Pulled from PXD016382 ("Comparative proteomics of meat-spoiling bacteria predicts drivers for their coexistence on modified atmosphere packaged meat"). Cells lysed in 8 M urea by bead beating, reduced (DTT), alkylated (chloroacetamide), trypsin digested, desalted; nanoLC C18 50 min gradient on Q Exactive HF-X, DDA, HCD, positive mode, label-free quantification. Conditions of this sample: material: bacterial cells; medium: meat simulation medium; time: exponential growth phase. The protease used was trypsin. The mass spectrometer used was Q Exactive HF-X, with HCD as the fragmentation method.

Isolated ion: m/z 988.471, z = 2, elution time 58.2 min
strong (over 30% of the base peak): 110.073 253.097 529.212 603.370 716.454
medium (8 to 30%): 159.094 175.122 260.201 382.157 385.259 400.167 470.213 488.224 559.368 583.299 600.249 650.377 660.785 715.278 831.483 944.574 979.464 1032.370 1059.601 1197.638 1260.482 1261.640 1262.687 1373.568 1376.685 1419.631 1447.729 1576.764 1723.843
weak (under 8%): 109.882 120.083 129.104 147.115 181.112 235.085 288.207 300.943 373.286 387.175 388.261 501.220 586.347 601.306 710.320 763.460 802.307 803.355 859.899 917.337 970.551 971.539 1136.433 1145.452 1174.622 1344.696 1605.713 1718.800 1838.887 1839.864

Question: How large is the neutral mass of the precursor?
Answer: M = (m/z − 1.00728) × 2 = 1974.927 Da.

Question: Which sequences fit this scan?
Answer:
* HDFEADSDDLDIPAFLR: almost certain, 99%

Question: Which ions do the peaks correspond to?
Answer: {"y1": 175.122, "y2": 288.207, "y5": 603.370, "y6": 716.454, "y7": 831.483, "y8": 944.574, "y9": 1059.601, "y10": 1174.622, "y12": 1376.685, "y13": 1447.729, "y14": 1576.764, "y15": 1723.843, "b2": 253.097, "b3": 400.167, "b4": 529.212, "b5": 600.249, "b6": 715.278, "b7": 802.307, "b8": 917.337, "b9": 1032.370, "b10": 1145.452, "b11": 1260.482, "b12": 1373.568, "y5-NH3": 586.347, "b2-H2O": 235.085, "b3-H2O": 382.157, "a4": 501.220, "prec-H2O++": 979.464, "imm. H": 110.073, "imm. F": 120.083}

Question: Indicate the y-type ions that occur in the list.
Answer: y1, y2, y5, y6, y7, y8, y9, y10, y12, y13, y14 and y15.

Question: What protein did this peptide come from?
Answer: Cell division protein FtsZ (ftsZ, A0A1D2K4K9, Brochothrix thermosphacta), residues 354 to 370.